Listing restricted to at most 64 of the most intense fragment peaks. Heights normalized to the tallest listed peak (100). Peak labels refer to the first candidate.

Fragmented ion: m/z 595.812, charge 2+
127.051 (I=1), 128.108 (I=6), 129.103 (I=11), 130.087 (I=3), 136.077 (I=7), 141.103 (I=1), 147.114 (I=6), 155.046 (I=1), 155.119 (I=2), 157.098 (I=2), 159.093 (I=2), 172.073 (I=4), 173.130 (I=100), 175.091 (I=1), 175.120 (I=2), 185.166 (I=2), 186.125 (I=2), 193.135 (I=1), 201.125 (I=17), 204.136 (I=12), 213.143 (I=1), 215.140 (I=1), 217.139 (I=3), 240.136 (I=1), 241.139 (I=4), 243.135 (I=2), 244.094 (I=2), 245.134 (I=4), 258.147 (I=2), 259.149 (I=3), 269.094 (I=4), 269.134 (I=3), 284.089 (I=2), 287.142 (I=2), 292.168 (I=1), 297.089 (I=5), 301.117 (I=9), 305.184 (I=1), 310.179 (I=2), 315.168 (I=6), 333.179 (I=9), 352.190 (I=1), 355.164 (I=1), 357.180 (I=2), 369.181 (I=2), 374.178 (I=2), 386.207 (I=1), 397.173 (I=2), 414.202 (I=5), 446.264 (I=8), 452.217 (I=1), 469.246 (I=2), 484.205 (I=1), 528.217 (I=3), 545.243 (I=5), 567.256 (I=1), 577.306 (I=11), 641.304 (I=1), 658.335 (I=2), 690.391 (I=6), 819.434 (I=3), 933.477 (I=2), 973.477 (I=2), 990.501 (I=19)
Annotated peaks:
147.114: y1
204.136: y2
333.179: y3
446.264: y4
577.306: y5
690.391: y6
819.434: y7
933.477: y8
990.501: y9
201.125: b2
258.147: b3
129.103: y1-H2O
130.087: y1-NH3
186.125: y2-H2O
315.168: y3-H2O
973.477: y9-NH3
240.136: b3-H2O
355.164: b4-NH3
484.205: b5-NH3
173.130: a2
157.098: int. VG
172.073: int. GN
215.140: int. EI-CO
217.139: int. IM-CO
243.135: int. EI
244.094: int. NE
245.134: int. IM
301.117: int. GNE
357.180: int. NEI
374.178: int. EIM
414.202: int. GNEI
Peptide call: TVGNEIMIEGK 0.99
Share of listed intensity explained: 77% | Bonds covered: 9 of 10 | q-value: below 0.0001 | Order not fixed by the main ion series: T1-V2

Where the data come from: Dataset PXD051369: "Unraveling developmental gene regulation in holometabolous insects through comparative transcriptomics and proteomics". Derived from Bombyx mori. The sample: material: whole animal; time: egg, freshly laid (white); stage: egg. Digestion was done with trypsin. These are HCD spectra acquired on Orbitrap Exploris 480.